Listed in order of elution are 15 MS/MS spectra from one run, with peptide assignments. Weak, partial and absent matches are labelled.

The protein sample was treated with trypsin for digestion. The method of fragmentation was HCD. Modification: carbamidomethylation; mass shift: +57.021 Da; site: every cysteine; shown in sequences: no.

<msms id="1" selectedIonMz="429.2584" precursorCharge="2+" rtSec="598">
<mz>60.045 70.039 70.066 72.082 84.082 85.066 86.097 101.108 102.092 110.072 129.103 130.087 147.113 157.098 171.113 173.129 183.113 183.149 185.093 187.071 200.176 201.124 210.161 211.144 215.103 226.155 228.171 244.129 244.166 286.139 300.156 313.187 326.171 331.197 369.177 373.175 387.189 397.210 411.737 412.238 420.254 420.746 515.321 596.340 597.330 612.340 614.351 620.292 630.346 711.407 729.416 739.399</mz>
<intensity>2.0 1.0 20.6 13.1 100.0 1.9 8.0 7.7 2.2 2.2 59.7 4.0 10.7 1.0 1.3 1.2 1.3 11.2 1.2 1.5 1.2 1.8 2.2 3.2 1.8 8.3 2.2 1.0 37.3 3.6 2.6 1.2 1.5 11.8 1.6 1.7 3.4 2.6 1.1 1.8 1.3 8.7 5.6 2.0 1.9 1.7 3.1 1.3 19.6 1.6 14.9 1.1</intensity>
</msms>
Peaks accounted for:
S immonium: 60.05
P immonium: 70.07
V immonium: 72.08
K-NH3 immonium: 84.08
L/I immonium: 86.10
a1: 101.11
y1-H2O: 129.10
y1-NH3: 130.09
y1: 147.11
SP-CO internal: 157.10
LS-CO internal: 173.13
LS-H2O internal: 183.11
SP internal: 185.09
DA internal: 187.07
a2: 200.18
LS internal: 201.12
b2-H2O: 210.16
b2-NH3: 211.14
VD internal: 215.10
y2-H2O: 226.16
b2: 228.17
y2: 244.17
VDA internal: 286.14
DAL internal: 300.16
y3-H2O: 313.19
b3-NH3: 326.17
y3: 331.20
DALS internal: 387.19
b4-NH3: 397.21
prec-H2O^2: 420.25
prec-NH3^2: 420.75
y5: 515.32
b6-H2O: 596.34
b6-NH3: 597.33
y6-H2O: 612.34
b6: 614.35
y6: 630.35
b7: 711.41
y7: 729.42
ID: KVDALSPK
Confidence in the match: 0.90
Theoretical neutral mass: 856.5018 Da | Mass error: +0.5 ppm | Matched intensity: 93% | Cleavages seen: 6 of 7 | Order not fixed by the main ion series: A4-L5

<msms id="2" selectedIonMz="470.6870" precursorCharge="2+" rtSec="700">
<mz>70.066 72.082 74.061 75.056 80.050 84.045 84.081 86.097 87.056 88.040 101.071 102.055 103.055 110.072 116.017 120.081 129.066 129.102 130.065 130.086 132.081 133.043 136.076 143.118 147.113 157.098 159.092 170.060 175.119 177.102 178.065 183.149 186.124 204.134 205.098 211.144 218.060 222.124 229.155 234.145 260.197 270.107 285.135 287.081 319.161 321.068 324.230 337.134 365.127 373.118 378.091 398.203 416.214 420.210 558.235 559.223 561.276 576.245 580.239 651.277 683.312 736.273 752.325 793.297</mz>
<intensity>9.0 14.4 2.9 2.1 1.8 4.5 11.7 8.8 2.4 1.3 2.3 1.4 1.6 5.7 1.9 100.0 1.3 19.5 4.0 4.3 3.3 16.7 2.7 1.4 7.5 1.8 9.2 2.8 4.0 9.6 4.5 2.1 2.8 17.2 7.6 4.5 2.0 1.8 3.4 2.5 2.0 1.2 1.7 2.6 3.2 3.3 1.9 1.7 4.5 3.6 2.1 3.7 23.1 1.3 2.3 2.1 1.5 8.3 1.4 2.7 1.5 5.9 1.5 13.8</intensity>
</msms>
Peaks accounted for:
P immonium: 70.07
K-NH3 immonium: 84.08
D immonium: 88.04
F immonium: 120.08
y1-H2O: 129.10
y1-NH3: 130.09
C(cam) immonium: 133.04
y1: 147.11
a2: 177.10
y2-H2O: 186.12
y2: 204.13
b2: 205.10
GC internal: 218.06
PDG internal: 270.11
y3: 319.16
CC internal: 321.07
a3: 337.13
b3: 365.13
CPD internal: 373.12
GCC internal: 378.09
y4-H2O: 398.20
y4: 416.21
y5-H2O: 558.24
y5-NH3: 559.22
y5: 576.25
y6: 736.27
y7: 793.30
ID: FGCCPDGK
Confidence in the match: 0.99
Theoretical neutral mass: 939.3579 Da | Mass error: +1.7 ppm | Matched intensity: 71% | Cleavages seen: 7 of 7 | Order not fixed by the main ion series: none

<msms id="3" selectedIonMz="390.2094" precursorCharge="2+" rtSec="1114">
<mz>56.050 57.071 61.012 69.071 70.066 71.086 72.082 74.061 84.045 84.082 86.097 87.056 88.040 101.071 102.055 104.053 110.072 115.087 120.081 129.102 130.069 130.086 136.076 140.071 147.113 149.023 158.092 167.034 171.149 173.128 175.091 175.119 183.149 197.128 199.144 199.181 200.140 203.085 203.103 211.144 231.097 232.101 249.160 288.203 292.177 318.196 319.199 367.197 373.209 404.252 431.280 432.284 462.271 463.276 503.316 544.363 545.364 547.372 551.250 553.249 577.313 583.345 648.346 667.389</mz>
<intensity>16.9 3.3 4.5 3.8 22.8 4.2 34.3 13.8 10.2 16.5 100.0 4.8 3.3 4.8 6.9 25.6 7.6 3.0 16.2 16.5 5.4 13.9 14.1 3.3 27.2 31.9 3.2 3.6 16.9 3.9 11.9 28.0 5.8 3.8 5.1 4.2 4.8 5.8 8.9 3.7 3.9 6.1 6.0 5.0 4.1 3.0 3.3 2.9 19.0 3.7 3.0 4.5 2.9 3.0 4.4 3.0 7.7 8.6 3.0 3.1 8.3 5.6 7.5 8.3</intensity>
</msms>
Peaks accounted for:
a1: 74.06
L/I immonium: 86.10
M immonium: 104.05
y1-NH3: 158.09
y1: 175.12
b2: 203.10
y5: 577.31
ID: TTM(ox)IAAR
Confidence in the match: 0.40

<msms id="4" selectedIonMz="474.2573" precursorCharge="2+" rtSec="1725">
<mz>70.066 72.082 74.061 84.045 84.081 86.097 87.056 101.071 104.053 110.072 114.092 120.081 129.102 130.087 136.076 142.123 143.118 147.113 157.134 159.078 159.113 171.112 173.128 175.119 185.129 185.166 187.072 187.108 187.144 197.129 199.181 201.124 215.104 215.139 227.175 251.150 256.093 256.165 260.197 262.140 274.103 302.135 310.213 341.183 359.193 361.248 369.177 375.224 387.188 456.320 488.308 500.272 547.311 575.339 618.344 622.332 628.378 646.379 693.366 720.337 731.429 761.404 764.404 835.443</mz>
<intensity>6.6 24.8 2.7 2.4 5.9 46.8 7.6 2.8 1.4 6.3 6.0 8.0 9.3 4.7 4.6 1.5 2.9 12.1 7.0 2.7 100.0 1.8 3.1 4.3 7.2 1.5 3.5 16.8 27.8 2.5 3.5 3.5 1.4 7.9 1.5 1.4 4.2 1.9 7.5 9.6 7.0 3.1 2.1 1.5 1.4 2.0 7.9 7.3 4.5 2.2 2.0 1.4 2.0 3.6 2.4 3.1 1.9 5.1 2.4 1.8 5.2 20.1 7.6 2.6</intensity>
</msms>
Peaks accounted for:
V immonium: 72.08
K-NH3 immonium: 84.08
L/I immonium: 86.10
y1-H2O: 129.10
y1-NH3: 130.09
y1: 147.11
AS internal: 159.08
a2: 159.11
SL-CO internal: 173.13
DA internal: 187.07
b2: 187.11
LL-CO internal: 199.18
SL internal: 201.12
VD internal: 215.10
LL internal: 227.18
DAS-H2O internal: 256.09
y2: 262.14
DAS internal: 274.10
b3: 302.14
y3: 375.22
DASL internal: 387.19
y4: 488.31
y5: 575.34
y6: 646.38
y7: 761.40
ID: SVDASLLDK
Confidence in the match: 0.99
Theoretical neutral mass: 946.4971 Da | Mass error: +3.1 ppm | Matched intensity: 64% | Cleavages seen: 7 of 8 | Order not fixed by the main ion series: S1-V2

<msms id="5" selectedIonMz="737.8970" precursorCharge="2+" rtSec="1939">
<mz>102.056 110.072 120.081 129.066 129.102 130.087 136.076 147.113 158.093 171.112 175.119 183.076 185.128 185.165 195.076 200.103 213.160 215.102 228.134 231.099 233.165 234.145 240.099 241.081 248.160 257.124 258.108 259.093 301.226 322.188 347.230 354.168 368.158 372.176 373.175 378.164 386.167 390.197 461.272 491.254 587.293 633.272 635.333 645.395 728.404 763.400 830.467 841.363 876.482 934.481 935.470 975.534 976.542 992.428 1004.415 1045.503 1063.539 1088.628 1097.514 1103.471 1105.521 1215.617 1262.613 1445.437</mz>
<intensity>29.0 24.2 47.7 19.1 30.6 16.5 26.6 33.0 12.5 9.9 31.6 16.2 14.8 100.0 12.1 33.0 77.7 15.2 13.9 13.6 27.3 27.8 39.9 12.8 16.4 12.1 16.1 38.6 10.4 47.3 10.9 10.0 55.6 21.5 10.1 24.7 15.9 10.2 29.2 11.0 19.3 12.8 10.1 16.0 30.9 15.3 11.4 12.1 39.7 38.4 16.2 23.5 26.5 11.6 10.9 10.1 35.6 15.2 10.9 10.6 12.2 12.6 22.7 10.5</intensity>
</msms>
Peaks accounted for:
E immonium: 102.06
y1-H2O: 129.10
y1-NH3: 130.09
y1: 147.11
a2: 185.17
b2: 213.16
y2: 234.15
y3: 347.23
y4: 461.27
y11-H2O^2: 587.29
y6: 645.40
y9: 934.48
y10: 1063.54
y12: 1262.61
ID: VLAQESSDALNISK
Confidence in the match: 0.90
Alternatives: EQQIVIQSSGGLSK isolated at M+1 (0.05)
Theoretical neutral mass: 1473.7675 Da | Mass error: +8.1 ppm | Matched intensity: 33% | Cleavages seen: 8 of 13 | Order not fixed by the main ion series: V1-L2, A3-Q4, S6-D8, A9-L10

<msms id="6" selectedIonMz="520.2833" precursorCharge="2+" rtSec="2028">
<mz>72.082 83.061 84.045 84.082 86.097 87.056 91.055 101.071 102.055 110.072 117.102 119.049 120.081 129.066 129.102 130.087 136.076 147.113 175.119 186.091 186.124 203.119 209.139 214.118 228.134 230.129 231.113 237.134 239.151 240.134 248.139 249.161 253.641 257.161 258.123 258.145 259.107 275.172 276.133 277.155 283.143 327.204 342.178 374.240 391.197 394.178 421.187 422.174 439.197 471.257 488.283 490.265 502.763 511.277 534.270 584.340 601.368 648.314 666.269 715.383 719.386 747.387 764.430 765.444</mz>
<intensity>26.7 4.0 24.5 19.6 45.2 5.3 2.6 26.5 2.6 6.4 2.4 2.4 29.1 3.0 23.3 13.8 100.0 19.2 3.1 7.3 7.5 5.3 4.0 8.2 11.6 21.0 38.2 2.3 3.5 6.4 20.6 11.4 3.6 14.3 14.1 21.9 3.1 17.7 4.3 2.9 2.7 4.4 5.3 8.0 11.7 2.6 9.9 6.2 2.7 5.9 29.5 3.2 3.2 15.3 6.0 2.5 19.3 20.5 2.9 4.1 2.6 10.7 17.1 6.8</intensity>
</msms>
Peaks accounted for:
V immonium: 72.08
Q-NH3 immonium: 84.05
K-NH3 immonium: 84.08
L/I immonium: 86.10
N immonium: 87.06
a1: 101.07
F immonium: 120.08
y1-H2O: 129.10
y1-NH3: 130.09
Y immonium: 136.08
y1: 147.11
NV-CO internal: 186.12
NV internal: 214.12
IN internal: 228.13
a2: 248.14
YI-CO internal: 249.16
y2-H2O: 257.16
b2-H2O: 258.12
y2-NH3: 258.15
b2-NH3: 259.11
y2: 275.17
b2: 276.13
YI internal: 277.16
INV internal: 327.20
NVQ internal: 342.18
y3: 374.24
YIN internal: 391.20
b3-H2O: 421.19
b3-NH3: 422.17
b3: 439.20
y4-NH3: 471.26
y4: 488.28
YINV internal: 490.27
prec-H2O^2: 511.28
b4-H2O: 534.27
y5-NH3: 584.34
y5: 601.37
b5-H2O: 648.31
b6-H2O: 747.39
y6: 764.43
ID: QFYINVQK
Confidence in the match: 0.99
Theoretical neutral mass: 1038.5498 Da | Mass error: +2.1 ppm | Matched intensity: 82% | Cleavages seen: 6 of 7 | Order not fixed by the main ion series: Q1-F2

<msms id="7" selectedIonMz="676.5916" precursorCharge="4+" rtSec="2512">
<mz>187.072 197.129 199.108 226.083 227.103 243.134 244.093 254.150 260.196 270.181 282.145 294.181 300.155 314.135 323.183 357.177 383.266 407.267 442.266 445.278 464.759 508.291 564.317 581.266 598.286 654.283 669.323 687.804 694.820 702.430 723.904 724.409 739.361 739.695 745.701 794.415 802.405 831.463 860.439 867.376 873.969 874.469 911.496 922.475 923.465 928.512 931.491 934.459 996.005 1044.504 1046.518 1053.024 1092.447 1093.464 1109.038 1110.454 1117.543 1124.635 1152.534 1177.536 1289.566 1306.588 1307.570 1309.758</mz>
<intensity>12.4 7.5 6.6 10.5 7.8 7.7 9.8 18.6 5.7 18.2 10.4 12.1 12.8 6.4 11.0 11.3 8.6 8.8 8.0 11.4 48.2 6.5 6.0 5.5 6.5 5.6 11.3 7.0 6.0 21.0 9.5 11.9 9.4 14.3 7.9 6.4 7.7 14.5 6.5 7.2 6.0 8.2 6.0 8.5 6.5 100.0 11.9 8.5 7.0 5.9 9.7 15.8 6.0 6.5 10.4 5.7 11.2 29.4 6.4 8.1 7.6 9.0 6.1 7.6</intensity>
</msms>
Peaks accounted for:
EG internal: 187.07
PV internal: 197.13
PE-CO internal: 199.11
EN-H2O internal: 226.08
PE internal: 227.10
IE internal: 243.13
EN internal: 244.09
y2: 260.20
b3-H2O: 282.15
PVP internal: 294.18
b3: 300.16
HGK internal: 323.18
b4: 357.18
y4: 445.28
y9^2: 464.76
PEGTVN internal: 598.29
y14^2: 723.90
y14^2 isotope: 724.41
y8: 831.46
y16^2: 873.97
y16^2 isotope: 874.47
y9-NH3: 911.50
y17-H2O^2: 922.48
y9: 928.51
y17^2: 931.49
y18^2: 996.01
y19-NH3^2: 1044.50
y19^2: 1053.02
y20-NH3^2: 1109.04
y20^2: 1117.54
y11: 1124.64
y13: 1309.76
ID: GIEGIENEDNWHGKPVPEGTVNAIK
Confidence in the match: 0.99
Theoretical neutral mass: 2702.3300 Da | Mass error: +2.7 ppm | Matched intensity: 62% | Cleavages seen: 14 of 24 | Order not fixed by the main ion series: G1-E3, N10-W11, G13-K14, P15-V16, E18-V21, N22-A23, I24-K25

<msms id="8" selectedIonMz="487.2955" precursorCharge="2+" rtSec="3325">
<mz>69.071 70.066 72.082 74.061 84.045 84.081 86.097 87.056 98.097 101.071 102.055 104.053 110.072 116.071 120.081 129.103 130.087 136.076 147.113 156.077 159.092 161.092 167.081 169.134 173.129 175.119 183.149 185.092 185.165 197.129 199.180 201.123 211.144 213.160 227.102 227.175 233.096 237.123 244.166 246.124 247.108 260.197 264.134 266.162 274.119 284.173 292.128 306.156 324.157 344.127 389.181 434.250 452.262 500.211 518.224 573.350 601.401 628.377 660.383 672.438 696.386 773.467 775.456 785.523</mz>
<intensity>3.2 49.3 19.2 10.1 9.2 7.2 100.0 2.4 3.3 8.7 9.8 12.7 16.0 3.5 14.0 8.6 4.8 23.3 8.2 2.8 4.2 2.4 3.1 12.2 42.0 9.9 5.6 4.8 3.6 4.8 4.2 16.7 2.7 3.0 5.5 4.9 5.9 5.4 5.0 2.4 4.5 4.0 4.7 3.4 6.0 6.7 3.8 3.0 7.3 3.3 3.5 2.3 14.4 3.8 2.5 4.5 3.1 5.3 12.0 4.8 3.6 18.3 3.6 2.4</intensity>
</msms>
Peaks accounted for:
V immonium: 72.08
a1: 74.06
L/I immonium: 86.10
W immonium: 159.09
a2: 173.13
y1: 175.12
b2: 201.12
y4: 573.35
y5: 660.38
y6: 773.47
ID: TVISWVLR
Confidence in the match: 0.98
Theoretical neutral mass: 972.5757 Da | Mass error: +0.8 ppm | Matched intensity: 40% | Cleavages seen: 4 of 7 | Order not fixed by the main ion series: T1-V2, W5-L7

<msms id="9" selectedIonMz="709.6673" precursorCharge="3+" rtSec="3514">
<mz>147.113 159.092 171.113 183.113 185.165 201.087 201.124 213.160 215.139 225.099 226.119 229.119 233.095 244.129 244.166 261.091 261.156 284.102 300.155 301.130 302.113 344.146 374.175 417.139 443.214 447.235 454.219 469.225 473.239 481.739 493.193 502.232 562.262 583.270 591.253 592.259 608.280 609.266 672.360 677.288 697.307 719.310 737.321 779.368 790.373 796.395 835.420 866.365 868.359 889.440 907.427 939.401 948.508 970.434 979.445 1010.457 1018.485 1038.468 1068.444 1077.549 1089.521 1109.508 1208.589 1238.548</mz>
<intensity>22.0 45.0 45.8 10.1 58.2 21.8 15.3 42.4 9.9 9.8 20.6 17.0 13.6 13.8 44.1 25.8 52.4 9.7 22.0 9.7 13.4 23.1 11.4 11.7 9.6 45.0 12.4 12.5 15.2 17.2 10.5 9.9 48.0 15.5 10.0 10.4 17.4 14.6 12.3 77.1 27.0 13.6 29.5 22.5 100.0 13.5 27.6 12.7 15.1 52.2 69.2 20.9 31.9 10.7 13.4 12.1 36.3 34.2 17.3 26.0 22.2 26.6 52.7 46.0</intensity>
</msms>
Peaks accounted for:
y1: 147.11
W immonium: 159.09
b2: 171.11
VL-CO internal: 185.17
AE internal: 201.09
VE-CO internal: 201.12
VL internal: 213.16
VE internal: 229.12
y2-NH3: 244.13
y2: 261.16
b3: 300.16
WN internal: 301.13
DW internal: 302.11
LDD internal: 344.15
DDW internal: 417.14
VLDD internal: 443.21
y3: 447.24
b8^2: 454.22
y4: 562.26
y5: 677.29
b7: 779.37
y6: 790.37
y7: 889.44
b8: 907.43
y16-NH3^2: 970.43
y8: 1018.49
b9: 1038.47
y9: 1089.52
b10: 1109.51
b11: 1238.55
ID: AVELNHDQMAEVLDDWNK
Confidence in the match: 0.99
Theoretical neutral mass: 2125.9739 Da | Mass error: +2.9 ppm | Matched intensity: 63% | Cleavages seen: 13 of 17 | Order not fixed by the main ion series: A1-V2, L4-D7

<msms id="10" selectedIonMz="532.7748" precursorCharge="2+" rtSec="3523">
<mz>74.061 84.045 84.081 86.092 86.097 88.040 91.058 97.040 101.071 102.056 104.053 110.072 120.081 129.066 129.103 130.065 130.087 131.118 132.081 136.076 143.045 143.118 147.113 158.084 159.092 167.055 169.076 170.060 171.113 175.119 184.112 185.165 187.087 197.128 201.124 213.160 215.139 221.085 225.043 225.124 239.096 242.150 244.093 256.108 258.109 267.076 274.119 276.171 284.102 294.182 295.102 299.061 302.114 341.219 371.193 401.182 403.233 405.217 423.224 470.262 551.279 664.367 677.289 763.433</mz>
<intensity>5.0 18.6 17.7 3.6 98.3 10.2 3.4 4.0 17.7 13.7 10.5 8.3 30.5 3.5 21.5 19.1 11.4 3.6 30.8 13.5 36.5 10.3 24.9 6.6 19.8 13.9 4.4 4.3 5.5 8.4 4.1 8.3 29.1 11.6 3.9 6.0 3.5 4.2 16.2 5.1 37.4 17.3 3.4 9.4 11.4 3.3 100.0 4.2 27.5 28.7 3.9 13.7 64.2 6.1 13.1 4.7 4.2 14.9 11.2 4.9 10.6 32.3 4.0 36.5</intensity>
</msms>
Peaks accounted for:
E-H2O immonium: 84.05
K-NH3 immonium: 84.08
L/I immonium: 86.10
a1: 88.04
Q immonium: 101.07
E immonium: 102.06
F immonium: 120.08
y1-H2O: 129.10
y1-NH3: 130.09
y1: 147.11
W immonium: 159.09
VL-CO internal: 185.17
VL internal: 213.16
LQ internal: 242.15
QE internal: 258.11
a2: 274.12
y2-H2O: 276.17
b2-H2O: 284.10
y2: 294.18
b2: 302.11
VLQ internal: 341.22
LQE internal: 371.19
b3: 401.18
y3-H2O: 405.22
y3: 423.22
VLQE internal: 470.26
y4: 551.28
y5: 664.37
y6: 763.43
ID: DWVLQEFK
Confidence in the match: 0.99
Theoretical neutral mass: 1063.5338 Da | Mass error: +1.1 ppm | Matched intensity: 66% | Cleavages seen: 6 of 7 | Order not fixed by the main ion series: D1-W2

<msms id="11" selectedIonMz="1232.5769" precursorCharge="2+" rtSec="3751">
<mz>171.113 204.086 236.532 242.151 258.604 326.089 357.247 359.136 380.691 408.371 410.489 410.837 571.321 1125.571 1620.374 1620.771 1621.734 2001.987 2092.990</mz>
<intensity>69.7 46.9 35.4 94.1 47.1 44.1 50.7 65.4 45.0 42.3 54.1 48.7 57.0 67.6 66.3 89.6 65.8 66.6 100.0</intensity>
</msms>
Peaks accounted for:
b2: 171.11
b3: 242.15
y3: 357.25
PTC internal: 359.14
y13: 1620.77
ID: GIAMPTCISIDNCICHYTPLK
Confidence in the match: 0.60

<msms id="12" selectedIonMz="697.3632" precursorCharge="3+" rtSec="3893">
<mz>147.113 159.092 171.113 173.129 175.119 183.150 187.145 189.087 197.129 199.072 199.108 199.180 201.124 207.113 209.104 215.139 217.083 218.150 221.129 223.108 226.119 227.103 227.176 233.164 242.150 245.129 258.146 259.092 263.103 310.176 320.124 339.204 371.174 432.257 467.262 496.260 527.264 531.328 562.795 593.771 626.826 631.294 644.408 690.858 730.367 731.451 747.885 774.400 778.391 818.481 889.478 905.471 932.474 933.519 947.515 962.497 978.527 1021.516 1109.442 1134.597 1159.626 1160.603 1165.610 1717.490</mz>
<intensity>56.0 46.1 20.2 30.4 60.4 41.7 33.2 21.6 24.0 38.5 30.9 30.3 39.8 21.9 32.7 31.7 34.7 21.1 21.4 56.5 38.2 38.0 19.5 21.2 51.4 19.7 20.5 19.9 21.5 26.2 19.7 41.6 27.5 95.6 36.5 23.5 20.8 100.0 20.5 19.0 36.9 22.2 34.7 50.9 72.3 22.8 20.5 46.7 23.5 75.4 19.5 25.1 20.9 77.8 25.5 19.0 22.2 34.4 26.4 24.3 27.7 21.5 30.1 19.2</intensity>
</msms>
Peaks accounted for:
y1: 147.11
W immonium: 159.09
b2: 242.15
y2: 310.18
y7^2: 467.26
y3: 496.26
y7: 933.52
y9: 1159.63
ID: IQCPIVGYPEPQIVWYK
Confidence in the match: 0.90
Theoretical neutral mass: 2089.0707 Da | Mass error: -1.4 ppm | Matched intensity: 16% | Cleavages seen: 6 of 16 | Order not fixed by the main ion series: I1-Q2, C3-Y8, P9-E10, P11-V14

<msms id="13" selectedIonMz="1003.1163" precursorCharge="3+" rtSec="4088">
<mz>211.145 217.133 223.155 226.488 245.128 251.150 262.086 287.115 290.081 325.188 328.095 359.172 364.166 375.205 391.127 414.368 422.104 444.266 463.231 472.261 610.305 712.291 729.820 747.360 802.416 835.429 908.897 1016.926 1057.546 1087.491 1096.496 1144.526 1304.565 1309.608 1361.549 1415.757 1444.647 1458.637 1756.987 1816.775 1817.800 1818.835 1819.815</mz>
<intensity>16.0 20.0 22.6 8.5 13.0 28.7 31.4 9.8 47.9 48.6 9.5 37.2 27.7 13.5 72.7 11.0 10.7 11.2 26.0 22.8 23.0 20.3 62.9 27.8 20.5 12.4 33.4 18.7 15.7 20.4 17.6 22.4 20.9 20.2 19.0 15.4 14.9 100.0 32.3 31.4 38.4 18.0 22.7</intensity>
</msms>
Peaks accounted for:
PL internal: 211.15
PF-CO internal: 217.13
PF internal: 245.13
a2: 262.09
b2: 290.08
PLN internal: 325.19
PFN internal: 359.17
y3: 364.17
LNF internal: 375.21
b3: 391.13
y4: 463.23
y5: 610.31
y13^2: 729.82
y6: 747.36
y16^2: 908.90
y18^2: 1016.93
y9: 1087.49
y10: 1144.53
y11: 1304.57
y12: 1361.55
y13: 1458.64
y16: 1816.78
ID: CETPLNFLSEPFNPGCGPNEHFVGCK
Confidence in the match: 0.99
Theoretical neutral mass: 3006.3099 Da | Mass error: +5.7 ppm | Matched intensity: 66% | Cleavages seen: 13 of 25 | Order not fixed by the main ion series: C1-E2, P4-L8, S9-E10, P11-N13, P18-E20, G24-K26

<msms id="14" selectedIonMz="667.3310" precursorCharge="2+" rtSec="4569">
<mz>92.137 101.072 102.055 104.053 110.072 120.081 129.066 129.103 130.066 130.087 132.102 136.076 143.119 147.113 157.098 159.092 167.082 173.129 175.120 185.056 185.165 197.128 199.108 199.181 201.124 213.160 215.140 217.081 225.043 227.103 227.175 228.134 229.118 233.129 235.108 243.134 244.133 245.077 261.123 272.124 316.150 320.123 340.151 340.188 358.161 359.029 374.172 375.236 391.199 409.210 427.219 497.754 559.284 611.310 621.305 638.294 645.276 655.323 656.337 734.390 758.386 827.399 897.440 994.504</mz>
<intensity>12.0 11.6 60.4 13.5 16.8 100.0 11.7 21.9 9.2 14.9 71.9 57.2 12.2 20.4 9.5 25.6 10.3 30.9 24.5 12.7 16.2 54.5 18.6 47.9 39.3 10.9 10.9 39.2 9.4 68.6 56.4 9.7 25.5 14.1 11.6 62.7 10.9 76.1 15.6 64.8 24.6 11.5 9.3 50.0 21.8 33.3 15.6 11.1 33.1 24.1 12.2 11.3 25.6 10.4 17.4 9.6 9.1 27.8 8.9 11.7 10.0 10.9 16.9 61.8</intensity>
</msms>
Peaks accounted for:
E immonium: 102.06
F immonium: 120.08
a2: 129.10
y1: 132.10
b2: 157.10
y2-H2O: 243.13
a3: 244.13
b3: 272.12
SID internal: 316.15
GDF internal: 320.12
PEL internal: 340.19
y3-H2O: 358.16
FPE internal: 374.17
PELS internal: 427.22
b7: 758.39
b8-H2O: 827.40
ID: VGDFPELSIDEI
Confidence in the match: 0.90
Theoretical neutral mass: 1332.6449 Da | Mass error: +1.9 ppm | Matched intensity: 33% | Cleavages seen: 4 of 11 | Order not fixed by the main ion series: V1-G2, F4-L7, S8-E11

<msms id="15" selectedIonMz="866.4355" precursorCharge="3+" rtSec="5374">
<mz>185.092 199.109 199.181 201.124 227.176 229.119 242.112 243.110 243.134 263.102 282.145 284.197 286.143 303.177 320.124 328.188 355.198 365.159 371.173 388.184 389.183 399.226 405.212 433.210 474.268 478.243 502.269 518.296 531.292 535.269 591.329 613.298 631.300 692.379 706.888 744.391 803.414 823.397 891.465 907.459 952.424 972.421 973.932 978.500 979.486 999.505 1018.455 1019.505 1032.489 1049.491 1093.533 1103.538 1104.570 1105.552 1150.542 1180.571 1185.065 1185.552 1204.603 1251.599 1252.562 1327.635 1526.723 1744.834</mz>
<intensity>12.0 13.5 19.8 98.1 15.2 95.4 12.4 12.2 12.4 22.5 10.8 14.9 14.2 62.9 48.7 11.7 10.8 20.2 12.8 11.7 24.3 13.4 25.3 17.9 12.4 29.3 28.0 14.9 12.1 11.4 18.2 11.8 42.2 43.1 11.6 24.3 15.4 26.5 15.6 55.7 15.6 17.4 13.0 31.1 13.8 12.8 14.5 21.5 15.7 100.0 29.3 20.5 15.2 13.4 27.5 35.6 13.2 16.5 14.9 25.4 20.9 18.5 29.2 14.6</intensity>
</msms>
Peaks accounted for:
a2: 201.12
b2: 229.12
PGS internal: 242.11
y2: 303.18
b3: 328.19
PGSF internal: 389.18
GSFI internal: 405.21
PGSFI internal: 502.27
y4: 531.29
y6: 823.40
y7: 952.42
y8: 1049.49
y9: 1150.54
y20^2: 1185.07
y10: 1251.60
y12: 1526.72
ID: DLVPGSFIEIFQTTPEYELDQR
Confidence in the match: 0.90
Theoretical neutral mass: 2596.2697 Da | Mass error: +5.8 ppm | Matched intensity: 40% | Cleavages seen: 10 of 21 | Order not fixed by the main ion series: D1-L2, P4-I10, F11-Q12, Y17-E18, L19-D20, Q21-R22